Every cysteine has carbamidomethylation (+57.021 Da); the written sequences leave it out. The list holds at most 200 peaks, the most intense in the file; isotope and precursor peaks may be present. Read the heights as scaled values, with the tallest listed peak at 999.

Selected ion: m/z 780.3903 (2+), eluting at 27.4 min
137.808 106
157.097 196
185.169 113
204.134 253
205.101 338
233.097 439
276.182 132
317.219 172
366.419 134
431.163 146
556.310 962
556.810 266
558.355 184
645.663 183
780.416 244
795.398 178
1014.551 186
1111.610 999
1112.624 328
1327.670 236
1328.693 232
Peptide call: TMTDPAQQEQIIGK
Confidence in the match: 0.90
Competing matches: none close
Mods: none
Theoretical neutral mass: 1558.7661 Da
Error: -0.0 ppm
Explained intensity: 69%
Bond coverage: 6 of 13
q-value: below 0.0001
Protein: Carbon monoxide dehydrogenase large chain (cutL1, A0A0D8FW69)
Species: Ferrimicrobium acidiphilum
Precursor neutral mass: 1558.766 Da
Assignments: y2 204.13; a2 205.10; b2 233.10; y3 317.22; b4-H2O 431.16; y10^2 556.31; y10^2 13C 556.81; y5 558.36; y9 1014.55; y10 1111.61; y12 1327.67

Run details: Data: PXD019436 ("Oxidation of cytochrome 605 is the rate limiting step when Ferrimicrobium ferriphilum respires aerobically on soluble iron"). Source species: Ferrimicrobium acidiphilum DSM 19497. The sample: strain: DSM 19497; material: cells. Digestion: trypsin. Acquired on Orbitrap Fusion with HCD.